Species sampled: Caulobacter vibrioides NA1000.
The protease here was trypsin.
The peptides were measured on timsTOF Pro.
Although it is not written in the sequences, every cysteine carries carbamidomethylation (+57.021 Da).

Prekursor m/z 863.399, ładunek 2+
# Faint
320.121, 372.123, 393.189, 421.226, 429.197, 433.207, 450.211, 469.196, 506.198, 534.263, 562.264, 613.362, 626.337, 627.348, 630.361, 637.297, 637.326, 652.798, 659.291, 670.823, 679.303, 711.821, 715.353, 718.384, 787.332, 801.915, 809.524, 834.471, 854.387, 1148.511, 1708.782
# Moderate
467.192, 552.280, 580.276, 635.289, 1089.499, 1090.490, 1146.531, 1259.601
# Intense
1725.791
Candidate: FGFDIGPEDLGQGM(+15.99)AR
P(correct): 0.90
Modified residues: oxidation on M14; Matched intensity: 74%; Species: Caulobacter vibrioides; Observed mass: 1724.783 Da; Residues whose order the peaks leave open: F1-D4, P7-L10, M14-R16
Peak identities: GFD internal at 320.12 | y3 at 393.19 | GFDI internal at 433.21 | y4 at 450.21 | b4 at 467.19 | a5 at 552.28 | b5-H2O at 562.26 | b5 at 580.28 | y6 at 635.29 | b6 at 637.30 | y13-NH3²⁺ at 679.30 | parent-H2O²⁺ at 854.39 | y10 at 1089.50 | y11 at 1146.53 | b11 at 1148.51 | y12 at 1259.60 | parent at 1725.79